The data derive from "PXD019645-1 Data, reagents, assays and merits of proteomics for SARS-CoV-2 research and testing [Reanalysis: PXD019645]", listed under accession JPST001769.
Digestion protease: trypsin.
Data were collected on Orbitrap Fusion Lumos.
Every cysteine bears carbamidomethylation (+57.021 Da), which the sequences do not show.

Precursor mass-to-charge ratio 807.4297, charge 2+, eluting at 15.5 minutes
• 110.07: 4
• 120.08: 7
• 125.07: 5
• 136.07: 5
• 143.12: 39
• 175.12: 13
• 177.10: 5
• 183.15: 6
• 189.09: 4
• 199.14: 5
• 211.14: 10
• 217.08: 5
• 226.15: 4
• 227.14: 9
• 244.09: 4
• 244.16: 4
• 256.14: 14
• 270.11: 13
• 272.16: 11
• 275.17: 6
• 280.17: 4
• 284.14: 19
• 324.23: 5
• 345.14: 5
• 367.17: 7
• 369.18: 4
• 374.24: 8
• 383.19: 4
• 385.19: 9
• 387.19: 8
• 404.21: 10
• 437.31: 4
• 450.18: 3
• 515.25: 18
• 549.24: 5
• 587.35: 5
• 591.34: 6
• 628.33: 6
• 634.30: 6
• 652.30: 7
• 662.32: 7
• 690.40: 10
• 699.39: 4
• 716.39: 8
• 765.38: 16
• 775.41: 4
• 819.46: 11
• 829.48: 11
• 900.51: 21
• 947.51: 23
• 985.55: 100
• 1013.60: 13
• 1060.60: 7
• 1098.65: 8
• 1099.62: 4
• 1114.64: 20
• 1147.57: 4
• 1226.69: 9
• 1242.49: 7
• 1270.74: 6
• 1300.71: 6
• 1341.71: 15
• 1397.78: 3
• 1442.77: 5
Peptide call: SEPWTLALENVVGAK, very strong
Theoretical neutral mass: 1612.8461 Da
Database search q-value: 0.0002
Order not fixed by the main ion series: S1-E2, N10-V11, G13-K15
Peak labels: 275.17 = y3, 374.24 = y4, 587.35 = y6, 716.39 = y7, 829.48 = y8, 900.51 = y9, 1013.60 = y10, 1114.64 = y11, 1300.71 = y12, 1397.78 = y13, 699.39 = y13^2, 217.08 = b2, 189.09 = a2